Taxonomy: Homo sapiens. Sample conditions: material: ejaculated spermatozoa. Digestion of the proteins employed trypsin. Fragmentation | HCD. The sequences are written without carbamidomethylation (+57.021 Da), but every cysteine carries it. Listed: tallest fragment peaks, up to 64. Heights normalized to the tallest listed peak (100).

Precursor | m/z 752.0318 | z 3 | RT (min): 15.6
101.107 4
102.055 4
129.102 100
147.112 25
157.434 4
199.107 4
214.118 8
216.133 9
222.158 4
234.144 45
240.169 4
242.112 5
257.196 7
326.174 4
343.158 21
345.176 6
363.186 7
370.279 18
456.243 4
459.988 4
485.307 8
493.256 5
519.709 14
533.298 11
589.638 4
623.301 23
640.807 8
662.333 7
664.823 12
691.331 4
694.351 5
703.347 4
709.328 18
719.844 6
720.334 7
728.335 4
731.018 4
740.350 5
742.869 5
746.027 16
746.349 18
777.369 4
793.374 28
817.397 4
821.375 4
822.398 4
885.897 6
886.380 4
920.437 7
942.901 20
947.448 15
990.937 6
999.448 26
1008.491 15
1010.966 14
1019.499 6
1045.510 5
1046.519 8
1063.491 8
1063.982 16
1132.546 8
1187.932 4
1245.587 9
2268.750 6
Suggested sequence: KKIDESDGTSANSKMEGLESK
Estimated confidence: 0.99
Theoretical neutral mass: 2253.0795 Da | Bonds covered: 15 of 20 | Residues whose order the peaks leave open: E5-D7, S10-A11, S13-K14, G17-L18
Peak annotations:
| m/z | ion |
|---|---|
| 101.107 | a1 |
| 102.055 | immonium E |
| 129.102 | b2(2+) |
| 147.112 | y1 |
| 216.133 | y2-H2O |
| 234.144 | y2 |
| 240.169 | b2-NH3 |
| 257.196 | b2 |
| 345.176 | y3-H2O |
| 363.186 | y3 |
| 370.279 | b3 |
| 485.307 | b4 |
| 533.298 | y5 |
| 640.807 | y12(2+) |
| 662.333 | y6 |
| 691.331 | y13(2+) |
| 709.328 | y20(3+) |
| 719.844 | y14(2+) |
| 746.027 | precursor-H2O(3+) |
| 746.349 | precursor-NH3(3+) |
| 793.374 | y7 |
| 942.901 | y18(2+) |
| 990.937 | y19-NH3(2+) |
| 999.448 | y19(2+) |
| 1008.491 | y9 |
| 1010.966 | b19(2+) |
| 1063.491 | y20(2+) |
| 1132.546 | b11 |